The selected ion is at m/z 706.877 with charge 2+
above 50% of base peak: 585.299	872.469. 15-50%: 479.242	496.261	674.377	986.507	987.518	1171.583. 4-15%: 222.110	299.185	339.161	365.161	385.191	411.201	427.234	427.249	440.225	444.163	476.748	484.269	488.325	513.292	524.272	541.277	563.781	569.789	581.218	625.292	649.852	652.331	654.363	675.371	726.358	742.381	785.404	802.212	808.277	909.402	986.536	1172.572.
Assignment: [Carbamidomethyl]-QARQGARSGPATR, outside chance, 35%; or another sequence or form, favoured, 65%
Measured neutral mass: 1411.739 Da
Peak labels: y_9 = 872.469; b_4 = 541.277; y_4-NH3 = 427.234; b_9-NH3 2+ = 476.748; a_4 = 513.292

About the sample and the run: Organism: Mus musculus. The study asks which proteins interact with or lie close to the radial spoke 3 protein CFAP91 in mouse testis and sperm. Testis lysates from wild-type mice and from Cfap91 knockout mice rescued with a CFAP91-BioID2-3xFLAG transgene were immunoprecipitated with anti-FLAG. Sperm from the same genotypes were biotin-labelled and streptavidin pull-downs were analysed by LC-MS/MS. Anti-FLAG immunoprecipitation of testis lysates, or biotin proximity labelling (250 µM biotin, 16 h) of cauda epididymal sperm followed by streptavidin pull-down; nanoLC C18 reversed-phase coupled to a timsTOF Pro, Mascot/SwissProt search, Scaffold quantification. Sample details: method: nanoLC-MS/MS, timsTOF Pro. Enzyme: trypsin.